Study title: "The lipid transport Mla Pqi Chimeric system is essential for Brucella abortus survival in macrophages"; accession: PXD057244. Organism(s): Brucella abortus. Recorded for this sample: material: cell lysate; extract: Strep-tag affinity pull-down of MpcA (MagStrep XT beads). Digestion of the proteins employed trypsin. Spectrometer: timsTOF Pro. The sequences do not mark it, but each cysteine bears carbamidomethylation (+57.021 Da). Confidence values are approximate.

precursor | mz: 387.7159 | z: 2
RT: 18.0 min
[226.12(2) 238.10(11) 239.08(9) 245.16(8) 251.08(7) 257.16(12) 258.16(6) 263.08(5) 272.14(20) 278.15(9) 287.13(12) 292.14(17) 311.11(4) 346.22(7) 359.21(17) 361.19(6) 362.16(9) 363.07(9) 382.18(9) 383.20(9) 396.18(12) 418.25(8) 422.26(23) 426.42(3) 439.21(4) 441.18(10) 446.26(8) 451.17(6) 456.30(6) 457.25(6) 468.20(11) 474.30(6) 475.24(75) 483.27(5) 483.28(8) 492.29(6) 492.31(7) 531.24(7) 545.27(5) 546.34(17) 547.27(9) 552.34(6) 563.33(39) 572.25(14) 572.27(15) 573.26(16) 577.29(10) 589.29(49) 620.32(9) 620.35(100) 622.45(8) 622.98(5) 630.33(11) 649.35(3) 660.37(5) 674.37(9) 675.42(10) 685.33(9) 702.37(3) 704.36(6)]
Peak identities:
ion	m/z
y4	492.29
y5 +A	563.33
y6 +G	620.35
y7 2+ +P	359.21
y2-NH3	257.16
Peptide call: GPGAAFVR, fairly high, 95%
PTMs: none; Precursor error: -1.5 ppm; Share of listed intensity explained: 23%; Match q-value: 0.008; Protein: Biopolymer transport protein ExbB (exbB, Q57BL1); Location: 146-153; Measured neutral mass: 773.417 Da; Stretches of unproven order: A5-R8